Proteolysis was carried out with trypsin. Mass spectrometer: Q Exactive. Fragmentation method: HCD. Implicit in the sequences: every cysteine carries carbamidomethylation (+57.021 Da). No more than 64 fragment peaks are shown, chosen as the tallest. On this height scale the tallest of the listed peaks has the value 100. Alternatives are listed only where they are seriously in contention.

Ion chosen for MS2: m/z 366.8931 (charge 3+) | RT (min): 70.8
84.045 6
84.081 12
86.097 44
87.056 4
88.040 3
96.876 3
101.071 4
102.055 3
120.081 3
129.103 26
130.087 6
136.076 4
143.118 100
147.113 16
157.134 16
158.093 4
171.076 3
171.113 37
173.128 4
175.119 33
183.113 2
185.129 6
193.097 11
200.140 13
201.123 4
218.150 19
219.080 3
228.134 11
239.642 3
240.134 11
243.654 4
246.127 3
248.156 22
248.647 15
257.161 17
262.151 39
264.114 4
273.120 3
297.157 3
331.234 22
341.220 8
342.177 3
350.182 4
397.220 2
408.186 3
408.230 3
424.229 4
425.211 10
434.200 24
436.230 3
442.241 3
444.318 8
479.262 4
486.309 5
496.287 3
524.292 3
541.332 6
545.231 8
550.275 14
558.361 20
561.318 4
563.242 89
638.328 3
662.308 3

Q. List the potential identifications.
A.
1) QKNAVNILAK 0.99

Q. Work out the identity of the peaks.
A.
mz,ion
86.097,imm L/I
262.151,b5-H2O(2+)
129.103,y1-H2O
331.234,y3
558.361,y5
218.150,y2
257.161,b2
147.113,y1
200.140,y2-H2O
84.081,imm K-NH3
240.134,b2-NH3
425.211,b4-NH3
341.220,internal NIL
444.318,y4
84.045,imm Q-NH3
130.087,y1-NH3
541.332,y5-NH3
87.056,imm N
201.123,y2-NH3
101.071,a1
424.229,b4-H2O
442.241,b4
120.081,b2-H2O(2+)
638.328,b6-NH3

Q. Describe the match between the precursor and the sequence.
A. By calculation the m/z is 366.8925, which means an error of +1.6 ppm.

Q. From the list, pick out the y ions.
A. y1, y2, y3, y4 and y5.

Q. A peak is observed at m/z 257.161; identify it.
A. That's b2 at m/z 257.161, in other words the first 2 residues (QK), charge 1+.

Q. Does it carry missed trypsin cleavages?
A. Yes: after K2 (1 in all).